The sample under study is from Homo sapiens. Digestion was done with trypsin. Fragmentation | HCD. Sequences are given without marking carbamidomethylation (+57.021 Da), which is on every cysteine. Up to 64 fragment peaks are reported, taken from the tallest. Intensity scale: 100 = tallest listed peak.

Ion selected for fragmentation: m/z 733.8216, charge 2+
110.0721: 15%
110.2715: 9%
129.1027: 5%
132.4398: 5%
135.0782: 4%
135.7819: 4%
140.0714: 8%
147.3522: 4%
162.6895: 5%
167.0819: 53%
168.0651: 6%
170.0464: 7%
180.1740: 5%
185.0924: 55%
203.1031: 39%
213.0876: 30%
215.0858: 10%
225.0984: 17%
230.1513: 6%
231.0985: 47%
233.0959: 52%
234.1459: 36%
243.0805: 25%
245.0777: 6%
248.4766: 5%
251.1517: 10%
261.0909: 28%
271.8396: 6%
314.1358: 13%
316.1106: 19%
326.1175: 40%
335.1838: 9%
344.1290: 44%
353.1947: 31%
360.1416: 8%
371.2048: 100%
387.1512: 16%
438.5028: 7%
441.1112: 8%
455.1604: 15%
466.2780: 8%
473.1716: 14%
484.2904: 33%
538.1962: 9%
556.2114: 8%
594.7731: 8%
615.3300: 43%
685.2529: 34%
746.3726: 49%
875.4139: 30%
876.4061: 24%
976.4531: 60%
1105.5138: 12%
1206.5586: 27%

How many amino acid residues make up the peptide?
Number of residues: 12.

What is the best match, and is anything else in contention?
EMTETQ[+0.9840]MMIHSK - 99%

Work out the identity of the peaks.
234.1459 y_2
371.2048 y_3
484.2904 y_4
615.3300 y_5
746.3726 y_6
875.4139 y_7
976.4531 y_8
1105.5138 y_9
1206.5586 y_10
261.0909 b_2
129.1027 y_1-18
353.1947 y_3-18
466.2780 y_4-18
594.7731 y_10-18^2
243.0805 b_2-18
344.1290 b_3-18
473.1716 b_4-18
233.0959 a_2
203.1031 int TE-28
213.0876 int TE-18
225.0984 int HS
231.0985 int TE
251.1517 int IH
360.1416 int ETQ[+0.9840]
110.0721 Imm-H

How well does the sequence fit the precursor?
We calculate m/z 733.8198, so the error is +2.4 ppm.

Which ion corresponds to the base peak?
Ion: y_3. m/z: 371.2048. Corresponds to the last 3 residues (HSK), charge 1+.